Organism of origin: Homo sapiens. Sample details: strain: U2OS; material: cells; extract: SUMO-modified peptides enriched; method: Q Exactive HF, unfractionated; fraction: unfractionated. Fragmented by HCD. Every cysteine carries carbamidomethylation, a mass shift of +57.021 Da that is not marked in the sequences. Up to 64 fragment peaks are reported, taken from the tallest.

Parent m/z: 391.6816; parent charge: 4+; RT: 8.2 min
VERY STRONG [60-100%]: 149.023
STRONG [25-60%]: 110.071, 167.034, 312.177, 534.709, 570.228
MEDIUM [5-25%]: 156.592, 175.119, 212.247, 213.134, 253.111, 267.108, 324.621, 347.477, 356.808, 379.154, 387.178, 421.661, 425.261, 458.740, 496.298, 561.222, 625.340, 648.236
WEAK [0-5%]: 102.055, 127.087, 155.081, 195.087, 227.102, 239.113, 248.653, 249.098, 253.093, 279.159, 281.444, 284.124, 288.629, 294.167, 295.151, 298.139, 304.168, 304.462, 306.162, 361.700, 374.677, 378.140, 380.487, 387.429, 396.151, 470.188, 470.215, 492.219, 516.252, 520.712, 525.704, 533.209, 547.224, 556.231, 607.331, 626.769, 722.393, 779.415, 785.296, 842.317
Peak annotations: {"y1": 175.119, "y2": 312.177, "y2^2+": 156.592, "y3": 425.261, "y3^2+": 213.134, "y4": 496.298, "y4^2+": 248.653, "y5": 625.340, "y6": 722.393, "y6^2+": 361.700, "y7": 779.415, "y8^2+": 458.740, "y8^3+": 306.162, "y9^2+": 516.252, "b2": 267.108, "b3": 396.151, "b4": 533.209, "b5": 648.236, "b5^2+": 324.621, "b6": 785.296, "b7": 842.317, "b7^2+": 421.661, "b7^3+": 281.444, "b8^2+": 470.188, "b9^2+": 534.709, "b9^3+": 356.808, "b10^2+": 570.228, "b10^3+": 380.487, "b11^2+": 626.769, "y2-H2O": 294.167, "y2-NH3": 295.151, "y5-H2O": 607.331, "y5-H2O^2+": 304.168, "b2-H2O": 249.098, "b3-H2O": 378.140, "b9-H2O^2+": 525.704, "b10-H2O^2+": 561.222, "a2": 239.113, "precursor-H2O^4+": 387.178, "int GP-CO": 127.087, "int GP": 155.081, "int HG": 195.087, "int PE": 227.102, "int HD": 253.093, "int GPE": 284.124, "int PEA": 298.139, "immonium E": 102.055, "immonium H": 110.071, "precursor-H2O^4+ iso1": 387.429}
Candidate peptides:
#1 HEEHDHGPEALHR | firm
PTMs: none; Formula: C65H94N24O22; Mass error: -0.1 ppm; Intensity explained: 68%; From protein: Zinc transporter ZIP10 (SLC39A10, Q9ULF5); Protein positions: 26-38; Organism: Homo sapiens; Order taken from the database: H1-E2